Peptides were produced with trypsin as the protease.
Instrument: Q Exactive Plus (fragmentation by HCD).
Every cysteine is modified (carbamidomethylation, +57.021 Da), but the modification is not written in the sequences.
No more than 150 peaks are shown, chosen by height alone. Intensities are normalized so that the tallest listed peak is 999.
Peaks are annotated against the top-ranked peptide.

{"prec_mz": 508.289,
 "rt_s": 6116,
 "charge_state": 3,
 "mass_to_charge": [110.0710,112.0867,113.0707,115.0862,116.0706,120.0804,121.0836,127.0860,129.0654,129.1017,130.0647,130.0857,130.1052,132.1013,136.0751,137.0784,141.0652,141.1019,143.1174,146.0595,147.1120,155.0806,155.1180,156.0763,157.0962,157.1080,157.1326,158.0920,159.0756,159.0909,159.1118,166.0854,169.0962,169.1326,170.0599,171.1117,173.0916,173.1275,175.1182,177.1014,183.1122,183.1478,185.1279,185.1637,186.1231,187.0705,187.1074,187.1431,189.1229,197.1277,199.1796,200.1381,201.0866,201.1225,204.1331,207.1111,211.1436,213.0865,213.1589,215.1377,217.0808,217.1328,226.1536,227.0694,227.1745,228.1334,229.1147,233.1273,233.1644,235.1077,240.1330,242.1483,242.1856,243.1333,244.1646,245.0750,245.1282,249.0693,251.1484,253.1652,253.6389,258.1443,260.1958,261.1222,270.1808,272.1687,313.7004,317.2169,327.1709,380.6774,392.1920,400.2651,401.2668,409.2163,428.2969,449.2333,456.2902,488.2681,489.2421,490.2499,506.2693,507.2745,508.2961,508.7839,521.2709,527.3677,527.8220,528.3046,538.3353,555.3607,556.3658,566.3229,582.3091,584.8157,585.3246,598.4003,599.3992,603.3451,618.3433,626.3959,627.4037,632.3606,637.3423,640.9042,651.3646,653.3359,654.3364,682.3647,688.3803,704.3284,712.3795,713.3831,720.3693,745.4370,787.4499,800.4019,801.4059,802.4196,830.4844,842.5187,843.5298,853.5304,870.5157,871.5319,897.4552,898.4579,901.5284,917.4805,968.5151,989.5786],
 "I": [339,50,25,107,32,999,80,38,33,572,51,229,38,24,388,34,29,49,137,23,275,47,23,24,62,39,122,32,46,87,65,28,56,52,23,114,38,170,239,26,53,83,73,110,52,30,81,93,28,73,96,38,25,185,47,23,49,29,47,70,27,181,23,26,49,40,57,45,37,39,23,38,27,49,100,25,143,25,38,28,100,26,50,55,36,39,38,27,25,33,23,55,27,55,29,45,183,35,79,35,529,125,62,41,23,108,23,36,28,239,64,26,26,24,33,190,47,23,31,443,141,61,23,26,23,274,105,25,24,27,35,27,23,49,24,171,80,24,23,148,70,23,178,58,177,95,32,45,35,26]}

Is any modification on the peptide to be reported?
None to report.

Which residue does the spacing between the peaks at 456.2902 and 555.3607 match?
The separation is 99.0705, consistent with valine (V) at residue mass 99.0684.

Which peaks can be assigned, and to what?
ion	m/z
imm R-NH3	112.0867
imm F	120.0804
imm F isotope	121.0836
b2-NH3^2	127.0860
imm Y	136.0751
imm Y isotope	137.0784
int(AP-CO)	141.1019
int(VA-CO)	143.1174
y1-H2O	157.1080
y1-NH3	158.0920
int(SV-CO)	159.1118
int(AP)	169.0962
int(VA)	171.1117
int(IS-CO)	173.1275
y1	175.1182
int(IS-H2O)	183.1122
int(SV)	187.1074
int(IS)	201.1225
int(YA-CO)	207.1111
int(PY-CO)	233.1273
int(YA)	235.1077
y4-NH3^2	245.1282
b2-NH3	253.1652
y4^2	253.6389
int(PY)	261.1222
int(VVA)	270.1808
b6^2	313.7004
y5^2	327.1709
y3-NH3	392.1920
y3	409.2163
a4	428.2969
y7^2	449.2333
b4	456.2902
y4-NH3	489.2421
y4-NH3 isotope	490.2499
y4	506.2693
y4 isotope	507.2745
a5	527.3677
b5-NH3	538.3353
b5	555.3607
b5 isotope	556.3658
a6	598.4003
a6 isotope	599.3992
b6	626.3959
b6 isotope	627.4037
y5	653.3359
y5 isotope	654.3364
y6	800.4019
y6 isotope	801.4059
a8	842.5187
b8	870.5157
y7	897.4552
y7 isotope	898.4579

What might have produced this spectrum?
#1 RISVVAPFFPYAR (prob. 0.99)

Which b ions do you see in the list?
b4, b5, b6 and b8.

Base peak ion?
m/z 120.0804 corresponds to imm F, i.e. the immonium ion of phenylalanine.

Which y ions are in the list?
y1, y3, y4, y5, y6 and y7.